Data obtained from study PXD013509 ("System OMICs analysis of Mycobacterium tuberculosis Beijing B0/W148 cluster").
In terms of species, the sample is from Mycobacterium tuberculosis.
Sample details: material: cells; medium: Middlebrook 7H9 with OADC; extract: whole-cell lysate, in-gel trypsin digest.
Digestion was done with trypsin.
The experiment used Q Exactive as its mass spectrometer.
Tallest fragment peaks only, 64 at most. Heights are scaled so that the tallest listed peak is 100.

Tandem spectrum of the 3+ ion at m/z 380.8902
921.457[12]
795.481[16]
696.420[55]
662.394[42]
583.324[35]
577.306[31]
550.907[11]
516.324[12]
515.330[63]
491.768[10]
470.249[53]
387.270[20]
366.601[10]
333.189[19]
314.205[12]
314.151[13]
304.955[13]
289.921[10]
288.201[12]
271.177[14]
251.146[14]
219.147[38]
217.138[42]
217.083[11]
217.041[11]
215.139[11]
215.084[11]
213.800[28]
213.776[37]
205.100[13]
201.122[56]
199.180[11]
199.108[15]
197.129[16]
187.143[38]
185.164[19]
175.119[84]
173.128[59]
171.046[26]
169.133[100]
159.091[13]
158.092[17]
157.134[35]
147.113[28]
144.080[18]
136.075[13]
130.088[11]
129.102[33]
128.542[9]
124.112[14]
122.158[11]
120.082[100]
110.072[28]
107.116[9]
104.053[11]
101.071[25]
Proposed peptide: LMTVLLHGTR
Posterior probability: 0.98
Other possibilities: none in contention
Molecular formula: C50H89N15O13S
Monoisotopic mass: 1139.6485 Da
Intensity explained: 24%
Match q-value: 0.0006
Source protein: D-alanyl-D-alanine carboxypeptidase DacB1 (dacB1, O53380)
Protein's organism: Mycobacterium tuberculosis
Stretches of unproven order: L1-T3, G8-T9
Ions assigned: y1 at 175.119, y3 at 333.189, y4 at 470.249, y5 at 583.324, y6 at 696.420, y7 at 795.481, y1-NH3 at 158.092, a2 at 217.138, immonium M at 104.053, immonium H at 110.072